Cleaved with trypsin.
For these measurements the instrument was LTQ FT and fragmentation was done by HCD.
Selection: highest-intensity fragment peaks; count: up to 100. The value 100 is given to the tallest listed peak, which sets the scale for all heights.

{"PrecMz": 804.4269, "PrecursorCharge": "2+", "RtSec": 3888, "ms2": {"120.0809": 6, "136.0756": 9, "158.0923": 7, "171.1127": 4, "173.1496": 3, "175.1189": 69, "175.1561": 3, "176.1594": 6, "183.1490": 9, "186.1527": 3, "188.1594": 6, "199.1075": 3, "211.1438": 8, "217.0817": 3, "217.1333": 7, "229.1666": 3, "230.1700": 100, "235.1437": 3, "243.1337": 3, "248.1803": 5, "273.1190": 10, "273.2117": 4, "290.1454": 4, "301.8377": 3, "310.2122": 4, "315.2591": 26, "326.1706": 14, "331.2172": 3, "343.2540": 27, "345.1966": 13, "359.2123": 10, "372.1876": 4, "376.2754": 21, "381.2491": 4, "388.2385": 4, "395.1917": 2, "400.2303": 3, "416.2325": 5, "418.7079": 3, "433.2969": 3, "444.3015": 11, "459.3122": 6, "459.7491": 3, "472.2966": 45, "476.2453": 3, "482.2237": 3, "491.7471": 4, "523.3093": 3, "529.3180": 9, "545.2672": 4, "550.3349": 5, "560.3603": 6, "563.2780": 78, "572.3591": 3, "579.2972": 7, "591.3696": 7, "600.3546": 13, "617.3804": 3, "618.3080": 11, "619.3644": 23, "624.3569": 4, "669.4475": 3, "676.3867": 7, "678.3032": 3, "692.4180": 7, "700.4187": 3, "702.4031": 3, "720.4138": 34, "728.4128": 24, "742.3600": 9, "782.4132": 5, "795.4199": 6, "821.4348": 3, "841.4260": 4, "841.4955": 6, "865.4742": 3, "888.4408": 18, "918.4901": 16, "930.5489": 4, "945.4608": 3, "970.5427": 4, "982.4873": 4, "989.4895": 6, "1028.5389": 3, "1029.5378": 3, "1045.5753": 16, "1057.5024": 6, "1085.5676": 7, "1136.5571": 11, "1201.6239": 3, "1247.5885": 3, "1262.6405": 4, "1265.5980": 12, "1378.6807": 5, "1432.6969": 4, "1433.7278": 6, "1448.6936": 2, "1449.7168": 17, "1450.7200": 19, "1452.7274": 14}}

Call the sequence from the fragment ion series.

Charge 2+ and m/z 804.4269 put the neutral mass of the precursor at 1606.839 Da.

y ladder, read from the C-terminal end, beginning with water plus a proton (19.018):
y1 175.1189: +156.1011 = R
y2 290.1454: +115.0265 = D
y4 476.2453: +186.0999 = tentatively S + V, order unknown
y5 563.2780: +87.0327 = S
y6 678.3032: +115.0252 = D
y8 888.4408: +210.1376 = tentatively L/I + P, order unknown
y9 989.4895: +101.0487 = T
y10 1136.5571: +147.0676 = F
y11 1265.5980: +129.0409 = E
Whole peptide (MH+) minus the last y ion: 342.25 = L/I with the terminal +229.16

b series, N-terminal end first, starting from the mass of a proton (1.007):
b1 343.2540: +342.2467 = L/I with the terminal +229.16
b2 472.2966: +129.0426 = E
b3 619.3644: +147.0678 = F
b4 720.4138: +101.0494 = T
b6 930.5489: +210.1351 = tentatively L/I + P, order unknown
b7 1045.5753: +115.0264 = D
b? 1433.7278: +388.1525 = a gap, not read here
MH+ less water exceeds the last b ion by 156.11, corresponding to R

Putting the steps together: (tmt)-LEFT<gap 210.1351>DS<gap 186.0999>DR. This is not a full sequence. L stands for leucine or isoleucine, which have the same mass.

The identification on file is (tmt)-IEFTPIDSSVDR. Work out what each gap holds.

The gap of 210.1351 is PI, calculated 210.137.
The gap of 186.0999 is SV, calculated 186.100.
The whole peptide comes to 1606.841 Da, against 1606.839 measured.

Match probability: 99%
Identified fragments: 120.0809 -> F immonium, 158.0923 -> y(1)-NH3, 171.1127 -> internal TP-CO, 175.1189 -> y(1), 183.1490 -> internal PI-CO, 199.1075 -> internal TP, 211.1438 -> internal PI, 230.1700 -> whole tag, 273.1190 -> y(2)-NH3, 290.1454 -> y(2), 315.2591 -> a(1), 326.1706 -> internal PID, 343.2540 -> b(1), 372.1876 -> y(3)-NH3, 444.3015 -> a(2), 472.2966 -> b(2), 476.2453 -> y(4), 545.2672 -> y(5)-H2O, 563.2780 -> y(5), 591.3696 -> a(3), 619.3644 -> b(3), 678.3032 -> y(6), 692.4180 -> a(4), 702.4031 -> b(4)-H2O, 720.4138 -> b(4), 795.4199 -> prec-H2O++, 888.4408 -> y(8), 930.5489 -> b(6), 989.4895 -> y(9), 1045.5753 -> b(7), 1136.5571 -> y(10), 1201.6239 -> b(9)-H2O, 1247.5885 -> y(11)-H2O, 1265.5980 -> y(11), 1433.7278 -> b(11)